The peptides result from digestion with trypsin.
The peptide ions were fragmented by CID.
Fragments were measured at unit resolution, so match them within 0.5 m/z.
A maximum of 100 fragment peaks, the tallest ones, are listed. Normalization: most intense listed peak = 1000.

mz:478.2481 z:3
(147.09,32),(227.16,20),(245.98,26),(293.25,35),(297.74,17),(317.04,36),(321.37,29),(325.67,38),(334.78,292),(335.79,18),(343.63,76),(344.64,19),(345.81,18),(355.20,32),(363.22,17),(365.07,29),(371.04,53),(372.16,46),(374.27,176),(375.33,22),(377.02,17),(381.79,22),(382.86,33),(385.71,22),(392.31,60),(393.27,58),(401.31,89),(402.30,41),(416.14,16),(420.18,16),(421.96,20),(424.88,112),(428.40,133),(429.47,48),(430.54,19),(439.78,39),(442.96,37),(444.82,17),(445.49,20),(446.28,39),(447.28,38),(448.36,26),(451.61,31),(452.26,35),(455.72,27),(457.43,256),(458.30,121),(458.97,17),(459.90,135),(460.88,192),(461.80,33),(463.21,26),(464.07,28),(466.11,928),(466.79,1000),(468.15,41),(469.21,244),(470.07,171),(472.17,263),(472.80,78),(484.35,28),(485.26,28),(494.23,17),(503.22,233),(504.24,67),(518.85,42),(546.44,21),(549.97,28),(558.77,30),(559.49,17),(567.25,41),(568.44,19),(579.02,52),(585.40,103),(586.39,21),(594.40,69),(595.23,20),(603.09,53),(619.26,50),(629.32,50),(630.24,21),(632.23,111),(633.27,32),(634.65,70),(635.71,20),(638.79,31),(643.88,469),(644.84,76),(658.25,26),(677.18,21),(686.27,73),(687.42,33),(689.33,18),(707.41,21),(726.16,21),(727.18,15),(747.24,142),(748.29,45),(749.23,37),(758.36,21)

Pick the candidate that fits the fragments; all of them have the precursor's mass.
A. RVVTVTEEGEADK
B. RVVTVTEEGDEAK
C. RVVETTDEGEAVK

C.

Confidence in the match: secure, 99%
Ion assignments: {"147.09": "y1", "503.22": "y5", "632.23": "y6", "747.24": "y7", "374.27": "y7^2+", "424.88": "y8^2+", "355.20": "b3", "686.27": "b6", "401.31": "b7^2+", "643.88": "b12^2+", "567.25": "b5-18", "334.78": "b6-18^2+", "585.40": "b11-18^2+ or b5", "472.17": "p-18^3+", "504.24": "y5 iso1", "568.44": "b5-18 iso1", "633.27": "y6 iso1", "687.42": "b6 iso1", "748.29": "y7 iso1"}